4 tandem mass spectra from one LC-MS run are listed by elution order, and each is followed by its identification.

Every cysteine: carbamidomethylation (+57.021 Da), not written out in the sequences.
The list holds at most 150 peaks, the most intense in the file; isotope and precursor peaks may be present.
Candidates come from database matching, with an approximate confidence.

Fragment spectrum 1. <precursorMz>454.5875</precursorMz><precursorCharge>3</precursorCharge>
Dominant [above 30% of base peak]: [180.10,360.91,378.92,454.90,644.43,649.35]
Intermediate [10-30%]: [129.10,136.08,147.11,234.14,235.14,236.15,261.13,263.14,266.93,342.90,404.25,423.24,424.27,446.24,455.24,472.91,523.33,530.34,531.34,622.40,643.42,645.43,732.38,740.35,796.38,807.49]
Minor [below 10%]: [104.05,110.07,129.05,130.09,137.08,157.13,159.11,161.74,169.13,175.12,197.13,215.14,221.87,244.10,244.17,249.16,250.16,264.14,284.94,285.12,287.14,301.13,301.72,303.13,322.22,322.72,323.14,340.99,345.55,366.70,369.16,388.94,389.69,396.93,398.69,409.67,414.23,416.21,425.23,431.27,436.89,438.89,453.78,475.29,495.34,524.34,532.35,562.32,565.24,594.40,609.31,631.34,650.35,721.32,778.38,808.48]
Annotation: immonium M at 104.05, immonium H at 110.07, y1-H2O at 129.10, y1-NH3 at 130.09, y1 at 147.11, y2 at 244.17, b4 at 424.27, a5 at 495.34, b5 at 523.33, b5 M+1 at 524.34, a6 at 594.40, y5 at 609.31, b6 at 622.40, y6 at 740.35
Sequence: RPVAVVMNNHPK, probability 90%
Calculated mass: 1360.7398 Da | From protein: Lipoprotein (BATR1942_00815, A0ABM5LTM9) | Residues: 50-61 | Neutral mass: 1360.741 Da | Order not shown by the fragments: R1-A4, N8-H10

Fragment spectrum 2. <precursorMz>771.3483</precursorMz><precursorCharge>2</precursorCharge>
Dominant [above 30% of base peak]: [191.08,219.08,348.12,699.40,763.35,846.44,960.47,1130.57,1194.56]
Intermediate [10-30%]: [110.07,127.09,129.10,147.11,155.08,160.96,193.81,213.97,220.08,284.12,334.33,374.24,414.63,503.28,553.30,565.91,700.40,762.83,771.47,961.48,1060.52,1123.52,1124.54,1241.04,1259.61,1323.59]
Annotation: y1-H2O at 129.10, y1 at 147.11, b2-CH4SO at 155.08, a2 at 191.08, b2 at 219.08, b3-CH4SO at 284.12, b3 at 348.12, y3 at 374.24, y4 at 503.28, int(PVENI) at 553.30, y6 at 699.40, y6 M+1 at 700.40, precursor-NH3++ at 762.83, y7 at 846.44, y8 at 960.47, y9 at 1123.52, y10 at 1194.56
Sequence: M(+15.99)AEAYNM(+15.99)PVENIK, probability 90%
Calculated mass: 1540.6902 Da | From protein: Trigger factor (tig, A0ABM5LZT8) | Residues: 386-398 | Neutral mass: 1540.682 Da | Order not shown by the fragments: M1-A2, P8-V9, N11-I12

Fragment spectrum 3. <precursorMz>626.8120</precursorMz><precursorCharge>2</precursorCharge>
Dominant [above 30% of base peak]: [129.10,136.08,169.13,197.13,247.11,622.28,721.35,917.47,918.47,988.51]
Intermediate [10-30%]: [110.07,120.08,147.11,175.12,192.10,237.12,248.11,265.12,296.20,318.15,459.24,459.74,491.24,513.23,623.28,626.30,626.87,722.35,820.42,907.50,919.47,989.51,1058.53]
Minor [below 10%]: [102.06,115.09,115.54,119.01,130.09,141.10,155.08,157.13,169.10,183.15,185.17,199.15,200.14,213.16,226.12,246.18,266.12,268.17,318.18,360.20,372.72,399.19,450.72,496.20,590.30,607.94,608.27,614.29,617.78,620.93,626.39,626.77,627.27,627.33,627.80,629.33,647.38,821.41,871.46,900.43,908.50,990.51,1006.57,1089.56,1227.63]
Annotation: immonium Y at 136.08, int(AP-CO) at 141.10, int(AP) at 169.10, int(PV-CO) at 169.13, y1 at 175.12, int(PV) at 197.13, int(VV) at 199.15, a2 at 237.12, b2-H2O at 247.11, b2-H2O M+1 at 248.11, b2 at 265.12, int(APV) at 268.17, int(PVV) at 296.20, b3-H2O at 318.15, y3 at 360.20, y8-NH3++ at 450.72, y8++ at 459.24, y8++ M+1 at 459.74, y4 at 491.24, y5 at 622.28, y5 M+1 at 623.28, y6 at 721.35, y6 M+1 at 722.35, y7 at 820.42, y8-NH3 at 900.43, y8 at 917.47, y8 M+1 at 918.47, y9 at 988.51, y9 M+1 at 989.51, y9 M+2 at 990.51, y10 at 1089.56
Sequence: YTAPVVMMANR, probability 99%
Calculated mass: 1251.6104 Da | From protein: Cytochrome P450 of bacillaene metabolism (BATR1942_06420, A0ABN3ZBQ5) | Residues: 284-294 | Neutral mass: 1251.609 Da | Order not shown by the fragments: A9-N10

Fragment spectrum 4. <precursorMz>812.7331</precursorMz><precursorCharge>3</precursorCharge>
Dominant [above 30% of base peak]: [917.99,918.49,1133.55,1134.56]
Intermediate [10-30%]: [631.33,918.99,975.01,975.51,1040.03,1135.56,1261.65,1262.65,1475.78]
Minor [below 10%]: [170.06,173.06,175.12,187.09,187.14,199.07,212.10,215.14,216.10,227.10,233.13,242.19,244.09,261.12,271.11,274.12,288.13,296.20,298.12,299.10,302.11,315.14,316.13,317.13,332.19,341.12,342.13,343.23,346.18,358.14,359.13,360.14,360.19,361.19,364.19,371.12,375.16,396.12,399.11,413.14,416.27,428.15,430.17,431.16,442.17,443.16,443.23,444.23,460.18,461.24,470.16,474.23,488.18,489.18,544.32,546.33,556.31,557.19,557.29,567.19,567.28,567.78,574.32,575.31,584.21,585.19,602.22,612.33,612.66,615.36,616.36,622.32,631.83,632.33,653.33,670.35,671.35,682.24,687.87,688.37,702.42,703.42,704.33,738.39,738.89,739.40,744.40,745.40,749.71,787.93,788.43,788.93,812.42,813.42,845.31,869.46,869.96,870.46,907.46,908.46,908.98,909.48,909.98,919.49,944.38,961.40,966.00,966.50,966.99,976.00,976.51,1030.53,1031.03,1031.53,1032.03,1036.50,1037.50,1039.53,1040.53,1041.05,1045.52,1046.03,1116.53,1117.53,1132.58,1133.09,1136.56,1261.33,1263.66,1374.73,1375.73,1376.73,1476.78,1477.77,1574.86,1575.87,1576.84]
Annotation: b2 at 173.06, y1 at 175.12, int(TL-CO) at 187.14, int(NP) at 212.10, int(TL) at 215.14, int(PE) at 227.10, int(PY-CO) at 233.13, int(LK) at 242.19, int(EN) at 244.09, int(PY) at 261.12, int(DW-CO) at 274.12, int(WE-CO) at 288.13, int(WE-H2O) at 298.12, int(DW) at 302.11, int(WE) at 316.13, int(WE) M+1 at 317.13, b3-H2O at 341.12, b3-H2O M+1 at 342.13, int(TLK) at 343.23, b3 at 359.13, b3 M+1 at 360.14, int(PYV) at 360.19, int(PYV) M+1 at 361.19, y6-NH3++ at 364.19, int(NPY) at 375.16, int(DWE-H2O) at 413.14, y3 at 416.27, int(WEN) at 430.17, int(DWE) at 431.16, a4 at 460.18, int(PYVT) at 461.24, b4-H2O at 470.16, int(NPYV) at 474.23, b4 at 488.18, b4 M+1 at 489.18, y4 at 544.32, y9++ at 567.28, y9++ M+1 at 567.78, int(PYVTL) at 574.32, b5-H2O at 584.21, b5-NH3 at 585.19, b5 at 602.22, y5 at 615.36, y5 M+1 at 616.36, y10-H2O++ at 622.32, y10++ at 631.33, y10++ M+1 at 631.83, y10++ M+2 at 632.33, b6-NH3 at 682.24, y11++ at 687.87, int(PYVTLK) at 702.42, int(PYVTLK) M+1 at 703.42, y12++ at 738.39, y12++ M+1 at 738.89, y12++ M+2 at 739.40, y6 at 744.40, y6 M+1 at 745.40, y13++ at 787.93, y13++ M+1 at 788.43, y13++ M+2 at 788.93, b7-NH3 at 845.31, y14++ at 869.46, y14++ M+1 at 869.96, y14++ M+2 at 870.46, y7 at 907.46, y7 M+1 at 908.46, y15-H2O++ at 908.98, y15-NH3++ at 909.48, y15-NH3++ M+1 at 909.98, y15++ at 917.99, y15++ M+1 at 918.49, y15++ M+2 at 918.99, y15++ M+3 at 919.49, b8-NH3 at 944.38, b8 at 961.40, y16-H2O++ at 966.00, y16-NH3++ at 966.50, y16-NH3++ M+1 at 966.99, y16++ at 975.01, y16++ M+1 at 975.51, y16++ M+2 at 976.00, y16++ M+3 at 976.51, y17-H2O++ at 1030.53, y17-H2O++ M+1 at 1031.03, y8 at 1036.50, y8 M+1 at 1037.50, y17++ at 1039.53, y17++ M+1 at 1040.03, y17++ M+2 at 1040.53, y9-NH3 at 1116.53, y9-NH3 M+1 at 1117.53, y18++ at 1132.58, y18++ M+1 at 1133.09, y9 at 1133.55, y9 M+1 at 1134.56, y9 M+2 at 1135.56, y9 M+3 at 1136.56, y10 at 1261.65, y10 M+1 at 1262.65, y10 M+2 at 1263.66, y11 at 1374.73, y11 M+1 at 1375.73, y11 M+2 at 1376.73, y12 at 1475.78, y12 M+1 at 1476.78, y13 at 1574.86, y13 M+1 at 1575.87
Sequence: GDWENPYVTLKPEYEAQQIR, probability 99%
Calculated mass: 2435.1757 Da | From protein: Isoleucine--tRNA ligase (ileS, A0ABM5LW45) | Residues: 147-166 | Neutral mass: 2435.177 Da | Order not shown by the fragments: G1-D2, Q18-I19

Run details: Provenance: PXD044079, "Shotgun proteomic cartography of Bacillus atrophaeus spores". Taxon: Bacillus atrophaeus ATCC 9372. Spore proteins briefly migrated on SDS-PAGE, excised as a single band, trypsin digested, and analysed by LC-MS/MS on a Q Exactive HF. Sample details: strain: ATCC 9372; material: spores; extract: SDS-PAGE single band, trypsin digest. enzyme=trypsin. Mass spectrometer: Q Exactive HF.